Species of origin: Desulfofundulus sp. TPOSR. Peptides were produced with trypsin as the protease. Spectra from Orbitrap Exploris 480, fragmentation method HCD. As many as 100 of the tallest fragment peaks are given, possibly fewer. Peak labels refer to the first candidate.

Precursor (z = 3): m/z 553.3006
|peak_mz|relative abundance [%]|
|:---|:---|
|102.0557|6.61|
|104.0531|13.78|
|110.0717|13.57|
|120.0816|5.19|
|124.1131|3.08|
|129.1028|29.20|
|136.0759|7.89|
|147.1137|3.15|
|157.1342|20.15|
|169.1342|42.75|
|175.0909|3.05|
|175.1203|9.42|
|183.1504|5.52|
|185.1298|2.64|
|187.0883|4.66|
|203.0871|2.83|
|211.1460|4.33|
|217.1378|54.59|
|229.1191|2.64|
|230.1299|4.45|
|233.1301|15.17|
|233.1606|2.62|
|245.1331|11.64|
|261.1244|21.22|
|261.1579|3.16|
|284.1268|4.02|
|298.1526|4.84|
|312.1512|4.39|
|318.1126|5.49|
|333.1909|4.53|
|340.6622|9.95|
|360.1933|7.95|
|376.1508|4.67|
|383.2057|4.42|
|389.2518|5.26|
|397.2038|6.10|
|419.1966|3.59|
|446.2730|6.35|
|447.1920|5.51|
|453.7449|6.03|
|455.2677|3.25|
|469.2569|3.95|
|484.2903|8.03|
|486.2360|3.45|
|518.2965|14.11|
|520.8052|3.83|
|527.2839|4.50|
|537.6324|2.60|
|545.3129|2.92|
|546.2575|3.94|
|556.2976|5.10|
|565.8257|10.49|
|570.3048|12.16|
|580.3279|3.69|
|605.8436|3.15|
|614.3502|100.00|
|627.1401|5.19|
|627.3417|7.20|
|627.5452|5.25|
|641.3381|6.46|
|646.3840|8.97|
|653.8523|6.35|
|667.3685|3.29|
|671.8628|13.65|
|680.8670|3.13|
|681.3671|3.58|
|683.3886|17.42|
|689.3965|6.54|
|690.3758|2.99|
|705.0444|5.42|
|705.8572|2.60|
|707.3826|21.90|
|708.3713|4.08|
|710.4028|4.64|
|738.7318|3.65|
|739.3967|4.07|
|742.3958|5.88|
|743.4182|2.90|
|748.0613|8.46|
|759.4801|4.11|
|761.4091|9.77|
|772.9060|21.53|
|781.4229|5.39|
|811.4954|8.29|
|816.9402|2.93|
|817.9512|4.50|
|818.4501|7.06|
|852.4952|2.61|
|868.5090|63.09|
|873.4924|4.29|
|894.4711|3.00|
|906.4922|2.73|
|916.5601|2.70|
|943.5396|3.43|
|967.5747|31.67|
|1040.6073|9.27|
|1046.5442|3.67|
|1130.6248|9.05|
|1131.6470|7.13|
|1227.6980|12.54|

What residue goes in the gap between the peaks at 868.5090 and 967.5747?
Here the gap is 99.0657, a match for valine (V) with its residue mass of 99.0684.

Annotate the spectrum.
175.1203 y1 +R | 469.2569 y3 +FF | 570.3048 y4 +T | 683.3886 y5 +L | 811.4954 y6 +K | 868.5090 y7 +G | 967.5747 y8 +V | 484.2903 y8++ | 1130.6248 y9 +Y | 565.8257 y9++ | 1227.6980 y10 +P | 614.3502 y10++ | 671.8628 y11++ +D | 707.3826 y12++ +A | 772.9060 y13++ +M | 245.1331 b2 +IM | 742.3958 b13++ | 333.1909 y5-H2O++ | 605.8436 y10-NH3++ | 217.1378 a2 | 175.0909 MA-CO internal | 203.0871 MA internal | 233.1301 PY-CO internal | 261.1244 PY internal | 284.1268 ADP internal | 318.1126 MAD internal | 360.1933 PYV internal | 376.1508 DPY internal | 447.1920 ADPY internal | 545.3129 PYVGK internal | 104.0531 Imm-M | 120.0816 Imm-F | 136.0759 Imm-Y

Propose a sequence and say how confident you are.
  IMADPYVGKLTFFR - very strong